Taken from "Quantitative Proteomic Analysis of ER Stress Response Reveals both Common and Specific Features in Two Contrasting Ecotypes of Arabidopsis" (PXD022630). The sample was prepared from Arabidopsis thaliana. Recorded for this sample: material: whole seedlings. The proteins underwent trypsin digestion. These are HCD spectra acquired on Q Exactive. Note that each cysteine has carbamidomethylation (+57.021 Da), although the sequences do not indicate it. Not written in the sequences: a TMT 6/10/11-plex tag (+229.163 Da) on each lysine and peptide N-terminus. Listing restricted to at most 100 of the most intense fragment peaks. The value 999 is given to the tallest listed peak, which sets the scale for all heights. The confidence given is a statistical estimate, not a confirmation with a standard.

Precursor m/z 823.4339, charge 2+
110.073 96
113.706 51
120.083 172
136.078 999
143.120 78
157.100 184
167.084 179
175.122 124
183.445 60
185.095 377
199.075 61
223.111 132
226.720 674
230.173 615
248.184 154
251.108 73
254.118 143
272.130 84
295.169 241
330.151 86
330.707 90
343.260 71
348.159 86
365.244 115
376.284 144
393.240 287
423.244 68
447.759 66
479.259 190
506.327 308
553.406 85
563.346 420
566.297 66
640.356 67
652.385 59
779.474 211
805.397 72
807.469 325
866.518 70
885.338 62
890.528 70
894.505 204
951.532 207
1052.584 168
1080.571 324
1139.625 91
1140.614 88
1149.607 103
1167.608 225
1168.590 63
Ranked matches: {"YLGPFSGESPSYL": "99%"}
PTMs: only the fixed ones
Error: +17.9 ppm
Explained intensity: 75%
Bonds covered: 9 of 12
Measured neutral mass: 1644.853 Da
Cleavage: one end was not made by the enzyme
Interpreted peaks:
imm. F: 120.083
imm. Y: 136.078
internal SP-CO: 157.100
internal SP-H2O: 167.084
internal SP: 185.095
internal SY-CO: 223.111
intact tag: 230.173
internal SY: 251.108
internal SPS-H2O: 254.118
internal SPS: 272.130
y2: 295.169
internal PSY-H2O: 330.151
internal PSY: 348.159
a1: 365.244
b1: 393.240
y4: 479.259
b2: 506.327
b3: 563.346
y5: 566.297
a5: 779.474
b5: 807.469
a6: 866.518
b6: 894.505
b7: 951.532
a8: 1052.584
b8: 1080.571
a9: 1139.625
a9 M+1: 1140.614
b9-H2O: 1149.607
b9: 1167.608